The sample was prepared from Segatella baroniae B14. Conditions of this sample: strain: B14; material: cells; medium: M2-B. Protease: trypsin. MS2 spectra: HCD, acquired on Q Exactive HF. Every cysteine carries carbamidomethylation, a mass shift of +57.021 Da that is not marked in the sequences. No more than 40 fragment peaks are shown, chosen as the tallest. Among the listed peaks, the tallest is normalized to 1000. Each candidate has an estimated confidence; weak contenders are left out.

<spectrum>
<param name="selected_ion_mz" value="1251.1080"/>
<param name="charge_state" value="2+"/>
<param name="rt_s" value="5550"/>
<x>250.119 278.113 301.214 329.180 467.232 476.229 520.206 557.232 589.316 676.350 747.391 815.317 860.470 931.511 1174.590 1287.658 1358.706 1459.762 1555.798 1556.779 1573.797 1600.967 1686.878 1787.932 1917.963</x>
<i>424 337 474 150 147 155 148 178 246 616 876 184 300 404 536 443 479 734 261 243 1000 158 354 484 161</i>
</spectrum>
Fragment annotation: y(4) (476.229), y(5) (589.316), y(6) (676.350), y(7) (747.391), y(8) (860.470), y(9) (931.511), y(11) (1174.590), y(12) (1287.658), y(13) (1358.706), y(14) (1459.762), y(15) (1573.797), y(16) (1686.878), y(17) (1787.932), b(2) (278.113), b(7) (815.317), y(3)-H2O (329.180), y(15)-H2O (1555.798), y(15)-NH3 (1556.779), a(2) (250.119)
Shortlist:
1) NYSGYETLNTALNEAIASLET[+27.9949]AK (probable, 85%)
Calculated monoisotopic mass: 2500.1969 Da
Precursor mass error: +1.8 ppm
Protein: Putative lipoprotein (PBR_0668, D8DZR1)
Residues: 370-392
Species: Segatella baroniae
Observed mass: 2500.201 Da